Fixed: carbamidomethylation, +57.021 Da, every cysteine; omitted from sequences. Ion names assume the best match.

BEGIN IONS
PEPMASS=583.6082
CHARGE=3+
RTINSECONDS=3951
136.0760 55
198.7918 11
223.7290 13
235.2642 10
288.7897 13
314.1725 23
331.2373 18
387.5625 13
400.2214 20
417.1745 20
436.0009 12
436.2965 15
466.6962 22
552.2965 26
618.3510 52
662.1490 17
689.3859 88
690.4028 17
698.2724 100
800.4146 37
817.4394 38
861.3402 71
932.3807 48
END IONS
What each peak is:
- y(3)+ +LAK, 331.24
- y(6)+ +SAE, 618.35
- y(7)+ +A, 689.39
- y(8)+ +Q, 817.44
- b(7)+, 698.27
- b(8)+ +Y, 861.34
- b(9)+ +A, 932.38
- b(9)++, 466.70
- y(8)-NH3+, 800.41
- y(8)-H2O++, 400.22
- internal AEL, 314.17
- imm Y, 136.08
Top candidate: SSHGDVDYAQASAELAK
Posterior probability: 90%
PTMs: none; Elemental formula: C73H113N21O29; Share of listed intensity explained: 77%; Bond coverage: 6 of 16; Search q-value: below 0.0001; Measured neutral mass: 1747.803 Da

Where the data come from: Origin (species): Salmonella enterica subsp. enterica serovar Typhimurium str. 14028S. Experimental condition: strain: 14028s (NCTC 12023); genotype: wild type; material: whole cell lysate; treatment: growth temperature 20 °C; medium: LB medium. Proteolysis was carried out with trypsin. MS/MS acquired on Q Exactive.